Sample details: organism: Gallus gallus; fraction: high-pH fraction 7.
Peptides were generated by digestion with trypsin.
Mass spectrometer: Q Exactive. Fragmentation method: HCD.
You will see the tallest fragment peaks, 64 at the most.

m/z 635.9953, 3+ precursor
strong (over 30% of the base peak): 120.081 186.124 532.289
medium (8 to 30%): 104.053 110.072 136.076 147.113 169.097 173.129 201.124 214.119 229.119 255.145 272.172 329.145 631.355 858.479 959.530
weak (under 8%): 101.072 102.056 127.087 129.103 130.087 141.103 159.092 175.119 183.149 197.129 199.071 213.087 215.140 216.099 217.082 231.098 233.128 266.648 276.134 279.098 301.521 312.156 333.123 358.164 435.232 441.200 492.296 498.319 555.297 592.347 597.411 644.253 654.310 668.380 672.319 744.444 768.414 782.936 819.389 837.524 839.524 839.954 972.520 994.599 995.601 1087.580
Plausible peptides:
1. NVDITEFQTNLVPYPR (0.50)
2. NVDLTEFQTNLVPYPR (0.50)
I/L variants: identical fragment masses.
Observed mass: 1904.964 Da
Fragment assignments under the best match: 532.289 -> y4, 186.124 -> a2, 120.081 -> immonium F, 631.355 -> y5, 214.119 -> b2, 201.124 -> int DI-CO, 329.145 -> b3, 136.076 -> immonium Y, 272.172 -> y2, 959.530 -> y8, 229.119 -> int DI, 858.479 -> y7, 255.145 -> y2-NH3, 744.444 -> y6, 175.119 -> y1, 101.072 -> immonium Q, 266.648 -> y4++, 216.099 -> int TN, 654.310 -> b6-H2O, 102.056 -> immonium E, 819.389 -> b7, 672.319 -> b6, 215.140 -> int IT, 435.232 -> y3, 197.129 -> int VP, 276.134 -> int FQ, 213.087 -> int TE-H2O, 231.098 -> int TE, 1087.580 -> y9